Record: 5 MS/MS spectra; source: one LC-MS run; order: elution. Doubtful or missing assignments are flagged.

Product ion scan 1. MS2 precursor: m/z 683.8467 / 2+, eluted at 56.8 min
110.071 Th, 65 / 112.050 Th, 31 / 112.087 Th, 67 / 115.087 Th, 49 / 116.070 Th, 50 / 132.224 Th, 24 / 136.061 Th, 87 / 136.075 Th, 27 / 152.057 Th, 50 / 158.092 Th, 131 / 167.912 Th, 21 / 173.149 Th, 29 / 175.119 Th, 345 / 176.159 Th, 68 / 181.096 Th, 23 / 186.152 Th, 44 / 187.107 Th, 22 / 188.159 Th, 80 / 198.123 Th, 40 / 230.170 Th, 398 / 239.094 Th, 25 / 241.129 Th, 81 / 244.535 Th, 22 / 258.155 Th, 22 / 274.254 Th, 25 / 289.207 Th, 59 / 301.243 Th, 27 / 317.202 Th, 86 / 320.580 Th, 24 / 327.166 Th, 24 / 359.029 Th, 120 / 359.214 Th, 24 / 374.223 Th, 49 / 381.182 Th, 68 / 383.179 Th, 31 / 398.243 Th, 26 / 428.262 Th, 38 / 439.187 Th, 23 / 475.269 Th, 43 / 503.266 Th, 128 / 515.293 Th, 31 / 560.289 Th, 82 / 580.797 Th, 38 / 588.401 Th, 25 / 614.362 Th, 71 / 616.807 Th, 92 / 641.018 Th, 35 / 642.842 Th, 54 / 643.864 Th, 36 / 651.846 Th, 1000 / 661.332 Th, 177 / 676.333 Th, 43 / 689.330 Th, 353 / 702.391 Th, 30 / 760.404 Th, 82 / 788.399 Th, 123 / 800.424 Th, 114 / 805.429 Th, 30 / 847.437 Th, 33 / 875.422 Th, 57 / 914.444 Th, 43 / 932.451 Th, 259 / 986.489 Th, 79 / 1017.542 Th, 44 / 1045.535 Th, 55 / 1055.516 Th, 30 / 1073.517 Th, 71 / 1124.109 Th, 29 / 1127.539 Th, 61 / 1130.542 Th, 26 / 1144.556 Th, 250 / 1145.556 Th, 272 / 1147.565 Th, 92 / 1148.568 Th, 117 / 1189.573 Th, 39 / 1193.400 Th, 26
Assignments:
* 175.119 = y1+ +R
* 317.202 = b1+ +(tmt)-S
* 374.223 = b2+ +G
* 503.266 = b3+ +E
* 560.289 = b4+ +G
* 689.330 = b5+ +E
* 788.399 = b6+ +V
* 875.422 = b7+ +S
* 932.451 = b8+ +G
* 1045.535 = b9+ +L
* 158.092 = y1-NH3+
* 258.155 = y2-CH4SO+
* 428.262 = y4-CH4SO+
* 515.293 = y5-CH4SO+
* 614.362 = y6-CH4SO+
* 661.332 = y6-NH3+
* 800.424 = y8-CH4SO+
* 986.489 = y10-CH4SO+
* 914.444 = b8-H2O+
* 289.207 = a1+
* 475.269 = a3+
* 760.404 = a6+
* 847.437 = a7+
* 1017.542 = a9+
* 651.846 = precursor-CH4SO++
* 112.087 = immonium R-NH3
* 230.170 = cleaved tag
Possible peptides: {"(tmt)-SGEGEVSGLM(ox)R": "99%"}
Molecular formula: C52[13C]4H96N15[15N]O21S

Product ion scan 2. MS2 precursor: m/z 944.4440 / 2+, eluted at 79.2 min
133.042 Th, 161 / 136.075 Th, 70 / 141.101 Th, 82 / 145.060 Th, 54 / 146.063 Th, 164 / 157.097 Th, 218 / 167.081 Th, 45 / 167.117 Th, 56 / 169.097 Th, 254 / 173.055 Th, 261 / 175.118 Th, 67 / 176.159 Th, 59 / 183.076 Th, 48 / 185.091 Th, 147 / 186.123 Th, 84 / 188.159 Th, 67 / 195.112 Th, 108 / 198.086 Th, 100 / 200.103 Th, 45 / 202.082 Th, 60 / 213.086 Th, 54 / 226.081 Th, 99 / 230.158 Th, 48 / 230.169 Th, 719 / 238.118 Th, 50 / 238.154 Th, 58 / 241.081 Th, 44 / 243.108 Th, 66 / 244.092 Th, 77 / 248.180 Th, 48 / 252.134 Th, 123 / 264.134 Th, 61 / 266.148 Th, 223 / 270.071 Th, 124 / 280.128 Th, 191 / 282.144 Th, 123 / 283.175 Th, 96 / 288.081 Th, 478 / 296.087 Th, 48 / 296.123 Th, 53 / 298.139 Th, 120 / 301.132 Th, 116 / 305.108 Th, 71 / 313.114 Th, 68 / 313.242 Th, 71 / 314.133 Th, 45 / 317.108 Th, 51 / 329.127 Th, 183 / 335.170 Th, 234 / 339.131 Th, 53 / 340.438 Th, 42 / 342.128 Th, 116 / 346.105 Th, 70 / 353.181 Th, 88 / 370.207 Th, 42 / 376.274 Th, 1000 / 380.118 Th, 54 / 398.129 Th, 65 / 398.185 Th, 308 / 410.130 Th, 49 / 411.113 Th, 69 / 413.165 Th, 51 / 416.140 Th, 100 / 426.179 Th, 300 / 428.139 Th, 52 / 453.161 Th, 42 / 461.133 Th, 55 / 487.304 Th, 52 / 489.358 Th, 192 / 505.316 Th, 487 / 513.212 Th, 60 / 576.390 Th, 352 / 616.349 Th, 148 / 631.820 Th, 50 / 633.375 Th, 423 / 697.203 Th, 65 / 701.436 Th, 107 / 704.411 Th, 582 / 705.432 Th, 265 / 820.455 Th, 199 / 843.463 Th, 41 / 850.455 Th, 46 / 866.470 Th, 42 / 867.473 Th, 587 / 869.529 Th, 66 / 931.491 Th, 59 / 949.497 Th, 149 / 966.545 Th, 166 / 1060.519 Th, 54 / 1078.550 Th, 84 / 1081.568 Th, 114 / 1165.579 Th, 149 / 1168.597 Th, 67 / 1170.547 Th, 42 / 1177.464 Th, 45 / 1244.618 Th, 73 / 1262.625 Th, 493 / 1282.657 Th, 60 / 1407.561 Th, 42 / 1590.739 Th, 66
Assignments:
* 376.274 = y1+ +K(tmt)
* 489.358 = y2+ +L
* 576.390 = y3+ +S
* 705.432 = y4+ +E
* 820.455 = y5+ +D
* 949.497 = y6+ +E
* 1078.550 = y7+ +E
* 1165.579 = y8+ +S
* 1262.625 = y9+ +P
* 631.820 = y9++
* 1590.739 = y12+ +PAC(cam)
* 298.139 = b3+ +(ac)-ASP
* 931.491 = y6-H2O+
* 1060.519 = y7-H2O+
* 1244.618 = y9-H2O+
* 183.076 = b2-H2O+
* 280.128 = b3-H2O+
* 264.134 = int(SPP-H2O)
* 266.148 = int(PPA)
* 282.144 = int(SPP)
* 296.123 = int(PSE-H2O)
* 314.133 = int(PSE)
* 329.127 = int(PAC(cam))
* 353.181 = int(SPPA)
* 426.179 = int(PPAC(cam))
* 513.212 = int(PAC(cam)PS)
* 133.042 = immonium C(cam)
* 230.169 = cleaved tag
Possible peptides: {"(ac)-ASPPAC(cam)PSEEDESLK(tmt)": "99%"}
Molecular formula: C76[13C]4H127N18[15N]O31S

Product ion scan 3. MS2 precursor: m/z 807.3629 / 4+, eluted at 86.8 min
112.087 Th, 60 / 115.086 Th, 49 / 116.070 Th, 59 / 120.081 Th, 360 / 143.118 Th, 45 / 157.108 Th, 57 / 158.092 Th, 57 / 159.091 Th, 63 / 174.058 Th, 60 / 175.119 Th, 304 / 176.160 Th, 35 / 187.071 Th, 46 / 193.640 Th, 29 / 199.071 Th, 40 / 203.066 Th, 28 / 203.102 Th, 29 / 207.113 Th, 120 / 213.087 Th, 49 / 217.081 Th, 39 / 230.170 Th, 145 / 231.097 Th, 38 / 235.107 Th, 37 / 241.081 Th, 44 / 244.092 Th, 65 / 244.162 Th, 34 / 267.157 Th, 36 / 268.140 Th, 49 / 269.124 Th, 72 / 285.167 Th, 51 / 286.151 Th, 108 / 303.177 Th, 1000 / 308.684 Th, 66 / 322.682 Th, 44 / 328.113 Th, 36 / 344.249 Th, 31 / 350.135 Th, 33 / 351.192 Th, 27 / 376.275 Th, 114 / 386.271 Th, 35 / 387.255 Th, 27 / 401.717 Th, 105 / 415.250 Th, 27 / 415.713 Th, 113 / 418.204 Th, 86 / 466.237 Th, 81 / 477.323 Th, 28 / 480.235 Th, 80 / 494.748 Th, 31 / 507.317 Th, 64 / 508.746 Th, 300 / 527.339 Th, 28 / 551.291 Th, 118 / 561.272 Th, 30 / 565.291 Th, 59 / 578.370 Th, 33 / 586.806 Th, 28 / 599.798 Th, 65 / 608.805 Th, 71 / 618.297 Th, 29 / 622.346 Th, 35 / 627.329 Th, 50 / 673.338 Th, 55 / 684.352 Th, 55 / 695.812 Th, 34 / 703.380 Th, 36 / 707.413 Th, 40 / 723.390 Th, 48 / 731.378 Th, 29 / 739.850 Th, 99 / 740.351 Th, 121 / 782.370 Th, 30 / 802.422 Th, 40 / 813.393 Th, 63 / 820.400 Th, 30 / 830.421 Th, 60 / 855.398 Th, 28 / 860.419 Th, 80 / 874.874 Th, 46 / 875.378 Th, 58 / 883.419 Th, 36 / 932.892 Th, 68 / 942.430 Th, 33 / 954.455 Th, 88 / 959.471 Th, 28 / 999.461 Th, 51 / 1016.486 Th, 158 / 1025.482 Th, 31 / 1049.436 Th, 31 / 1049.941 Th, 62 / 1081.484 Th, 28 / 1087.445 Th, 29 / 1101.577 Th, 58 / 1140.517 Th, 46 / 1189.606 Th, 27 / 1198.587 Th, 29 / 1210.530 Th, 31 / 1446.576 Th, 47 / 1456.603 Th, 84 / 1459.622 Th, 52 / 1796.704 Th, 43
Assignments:
* 175.119 = y1+ +R
* 303.177 = y2+ +Q
* 418.204 = y3+ +D
* 874.874 = y13++
* 1049.436 = y16++ +SFD
* 386.271 = b1+ +(tmt)-R
* 193.640 = b1++
* 322.682 = b3++ +EE
* 351.192 = b4++ +G
* 830.421 = b5+ +E
* 415.713 = b5++
* 959.471 = b6+ +E
* 480.235 = b6++
* 1016.486 = b7+ +G
* 508.746 = b7++
* 565.291 = b8++ +I
* 608.805 = b9++ +S
* 739.850 = b11++ +FD
* 157.108 = y1-H2O+
* 158.092 = y1-NH3+
* 285.167 = y2-H2O+
* 286.151 = y2-NH3+
* 1087.445 = y8-NH3+
* 627.329 = b3-NH3+
* 684.352 = b4-NH3+
* 813.393 = b5-NH3+
* 942.430 = b6-NH3+
* 999.461 = b7-NH3+
* 1198.587 = b9-H2O+
* 599.798 = b9-H2O++
* 673.338 = b10-H2O++
* 802.422 = a5+
* 187.071 = int(EG)
* 199.071 = int(DT-H2O)
* 203.102 = int(TE-CO)
* 207.113 = int(SF-CO)
* 213.087 = int(TE-H2O)
* 217.081 = int(DT)
* 231.097 = int(TE)
* 235.107 = int(SF)
* 244.092 = int(DQ)
* 350.135 = int(SFD)
* 112.087 = immonium R-NH3
* 120.081 = immonium F
* 159.091 = immonium W
* 230.170 = cleaved tag
* 740.351 = b11++ 13C
* 875.378 = y13++ 13C
* 1049.941 = y16++ 13C
Possible peptides: {"(tmt)-REEGEEGISFDTEEERQQWEDDQR": "99%"}
Molecular formula: C130[13C]4H201N38[15N]O54

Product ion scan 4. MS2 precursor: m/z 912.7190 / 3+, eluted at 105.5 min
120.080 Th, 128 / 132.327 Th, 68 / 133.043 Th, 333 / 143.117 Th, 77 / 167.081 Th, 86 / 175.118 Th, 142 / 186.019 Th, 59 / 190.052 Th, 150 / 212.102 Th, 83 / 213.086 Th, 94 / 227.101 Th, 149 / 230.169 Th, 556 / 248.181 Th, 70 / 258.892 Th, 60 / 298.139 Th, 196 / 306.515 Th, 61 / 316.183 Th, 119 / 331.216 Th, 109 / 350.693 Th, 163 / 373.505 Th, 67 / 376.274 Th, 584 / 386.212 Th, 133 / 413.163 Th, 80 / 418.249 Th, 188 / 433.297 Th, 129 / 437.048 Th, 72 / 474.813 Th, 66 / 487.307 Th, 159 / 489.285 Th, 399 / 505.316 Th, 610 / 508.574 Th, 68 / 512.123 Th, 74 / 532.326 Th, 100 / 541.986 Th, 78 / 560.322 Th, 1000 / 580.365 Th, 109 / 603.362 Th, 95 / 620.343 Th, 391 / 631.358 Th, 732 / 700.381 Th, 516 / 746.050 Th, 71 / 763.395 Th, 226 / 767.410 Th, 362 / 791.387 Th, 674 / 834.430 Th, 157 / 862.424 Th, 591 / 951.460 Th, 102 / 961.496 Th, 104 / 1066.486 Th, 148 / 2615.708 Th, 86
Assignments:
* 376.274 = y1+ +K(tmt)
* 505.316 = y2+ +E
* 620.343 = y3+ +D
* 767.410 = y4+ +F
* 331.216 = b1+ +(tmt)-T
* 418.249 = b2+ +S
* 489.285 = b3+ +A
* 560.322 = b4+ +A
* 631.358 = b5+ +A
* 791.387 = b6+ +C(cam)
* 862.424 = b7+ +A
* 961.496 = b8+ +V
* 487.307 = y2-H2O+
* 951.460 = y6-H3PO4+
* 1066.486 = y7-H3PO4+
* 532.326 = a4+
* 603.362 = a5+
* 763.395 = a6+
* 834.430 = a7+
* 120.080 = immonium F
* 133.043 = immonium C(cam)
* 230.169 = cleaved tag
Possible peptides: {"(tmt)-TSAAAC(cam)AVT(ph)DLSDDS(ph)DFDEK(tmt)": "75%", "(tmt)-TSAAAC(cam)AVTDLS(ph)DDS(ph)DFDEK(tmt)": "20%"}
Same sequence; the site is what is uncertain.

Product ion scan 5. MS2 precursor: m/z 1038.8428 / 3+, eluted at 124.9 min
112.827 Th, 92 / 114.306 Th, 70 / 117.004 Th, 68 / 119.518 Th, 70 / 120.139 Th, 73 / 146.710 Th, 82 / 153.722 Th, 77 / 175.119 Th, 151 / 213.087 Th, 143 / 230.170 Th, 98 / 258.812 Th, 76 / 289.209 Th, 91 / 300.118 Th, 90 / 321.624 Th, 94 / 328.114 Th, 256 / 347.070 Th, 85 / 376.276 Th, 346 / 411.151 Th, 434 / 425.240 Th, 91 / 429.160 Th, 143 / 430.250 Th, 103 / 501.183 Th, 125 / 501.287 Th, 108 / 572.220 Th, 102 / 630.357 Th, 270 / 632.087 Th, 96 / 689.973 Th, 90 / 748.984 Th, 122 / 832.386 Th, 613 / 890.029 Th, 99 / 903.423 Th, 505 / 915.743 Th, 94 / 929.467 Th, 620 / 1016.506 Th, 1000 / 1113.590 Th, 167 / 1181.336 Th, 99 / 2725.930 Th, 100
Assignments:
* 175.119 = y1+ +R
* 630.357 = y6+
* 929.467 = y9+ +PSD
* 1113.590 = y11+ +AL
* 430.250 = b2+ +(tmt)-AE
* 501.287 = b3+ +A
* 832.386 = b6+ +ESD
* 903.423 = b7+ +A
* 1016.506 = b8+ +L
* 213.087 = int(PD)
* 300.118 = int(PSD)
* 328.114 = int(PDD)
* 429.160 = int(PDDT)
* 230.170 = cleaved tag
Possible peptides: {"(tmt)-AEAESDALPDDTVIESEALPSDIAAEAR": "90%"}
Molecular formula: C128[13C]4H213N32[15N]O53

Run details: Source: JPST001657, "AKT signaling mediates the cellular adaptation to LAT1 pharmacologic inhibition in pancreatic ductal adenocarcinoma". Taxon: Homo sapiens. Recorded for this sample: strain: MIA PaCa-2; material: cells. The peptides come from proteins digested with trypsin. MS instrument: Q Exactive.